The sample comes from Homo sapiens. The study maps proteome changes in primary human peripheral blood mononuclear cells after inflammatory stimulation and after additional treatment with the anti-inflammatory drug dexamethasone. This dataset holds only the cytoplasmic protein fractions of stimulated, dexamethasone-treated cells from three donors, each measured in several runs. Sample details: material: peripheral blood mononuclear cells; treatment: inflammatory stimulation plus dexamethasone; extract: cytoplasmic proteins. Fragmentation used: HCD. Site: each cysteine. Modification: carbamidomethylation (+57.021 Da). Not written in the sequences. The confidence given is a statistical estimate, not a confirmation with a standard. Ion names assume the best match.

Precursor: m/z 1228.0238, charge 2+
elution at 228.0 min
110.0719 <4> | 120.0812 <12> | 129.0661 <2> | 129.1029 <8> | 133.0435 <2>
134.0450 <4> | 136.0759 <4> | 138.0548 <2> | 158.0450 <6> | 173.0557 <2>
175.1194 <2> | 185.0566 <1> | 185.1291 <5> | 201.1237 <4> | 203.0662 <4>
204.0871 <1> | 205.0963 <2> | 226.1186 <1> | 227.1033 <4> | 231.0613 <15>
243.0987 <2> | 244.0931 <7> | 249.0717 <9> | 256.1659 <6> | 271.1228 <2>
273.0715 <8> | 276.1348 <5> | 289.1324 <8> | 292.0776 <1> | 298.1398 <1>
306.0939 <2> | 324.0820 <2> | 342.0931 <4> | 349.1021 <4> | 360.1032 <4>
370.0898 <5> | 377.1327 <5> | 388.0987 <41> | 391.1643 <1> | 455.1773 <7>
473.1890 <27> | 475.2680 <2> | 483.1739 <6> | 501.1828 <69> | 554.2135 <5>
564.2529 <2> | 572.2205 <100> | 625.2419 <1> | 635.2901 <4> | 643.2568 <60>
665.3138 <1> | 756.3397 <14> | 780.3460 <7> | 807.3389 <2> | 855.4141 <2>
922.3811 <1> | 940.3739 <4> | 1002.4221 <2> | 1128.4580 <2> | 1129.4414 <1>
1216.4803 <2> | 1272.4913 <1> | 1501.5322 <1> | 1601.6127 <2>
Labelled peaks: 134.05 is y1; 249.07 is y2; 306.09 is y3; 377.13 is y4; 780.35 is y8; 940.37 is y9; 1272.49 is y13; 158.05 is b1; 273.07 is b2; 388.10 is b3; 501.18 is b4; 572.22 is b5; 643.26 is b6; 756.34 is b7; 855.41 is b8; 231.06 is y2-H2O; 922.38 is y9-H2O; 370.09 is b3-H2O; 483.17 is b4-H2O; 554.21 is b5-H2O; 625.24 is b6-H2O; 360.10 is a3; 473.19 is a4; 129.07 is internal AG; 173.06 is internal GD; 185.13 is internal IA; 205.10 is internal GF; 244.09 is internal AGD; 256.17 is internal IAA; 276.13 is internal AGF; 289.13 is internal CK; 292.08 is internal MC; 349.10 is internal GMC; 391.16 is internal FAGD; 120.08 is F immonium; 133.04 is C(cam) immonium
Likeliest peptide: [+42.0106]-DDDIAALVVDNGSGMCKAGFAGDD
Estimated probability: 0.99
Alternatives: nothing close
Modified residues: acetylation on the N-terminus | Mass error: +0.6 ppm | Share of listed intensity explained: 86% | Bonds covered: 15 of 23 | Protein: Actin, cytoplasmic 1 (ACTB, P60709) | Organism: Homo sapiens | Measured neutral mass: 2454.033 Da